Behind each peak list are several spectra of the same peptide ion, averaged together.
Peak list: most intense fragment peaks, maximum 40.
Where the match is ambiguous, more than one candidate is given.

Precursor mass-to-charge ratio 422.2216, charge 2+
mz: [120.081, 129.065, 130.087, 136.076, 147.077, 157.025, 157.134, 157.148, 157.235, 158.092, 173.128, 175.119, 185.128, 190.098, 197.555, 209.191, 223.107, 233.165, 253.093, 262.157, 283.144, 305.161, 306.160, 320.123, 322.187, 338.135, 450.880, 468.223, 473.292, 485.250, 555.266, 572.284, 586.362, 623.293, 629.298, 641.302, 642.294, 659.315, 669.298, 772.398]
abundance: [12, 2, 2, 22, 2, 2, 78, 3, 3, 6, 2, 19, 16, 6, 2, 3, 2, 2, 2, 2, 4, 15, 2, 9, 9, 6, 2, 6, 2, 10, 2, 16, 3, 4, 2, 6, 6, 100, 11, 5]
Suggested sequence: ALSSYFR
How sure: confident
Not ruled out: none close
Elemental formula: C39H58N10O11 | Monoisotopic mass: 842.4287 Da
Peak annotations: [(175.119, "y1"), (322.187, "y2"), (485.250, "y3"), (572.284, "y4"), (659.315, "y5"), (772.398, "y6"), (185.128, "b2"), (158.092, "y1-17"), (305.161, "y2-17"), (468.223, "y3-17"), (641.302, "y5-18"), (157.134, "a2"), (320.123, "int(SSY-18)"), (338.135, "int(SSY)"), (120.081, "F immonium"), (136.076, "Y immonium"), (306.160, "y2-17 isotope")]

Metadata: Derived from Escherichia coli. Tandem mass spectra were obtained by HCD.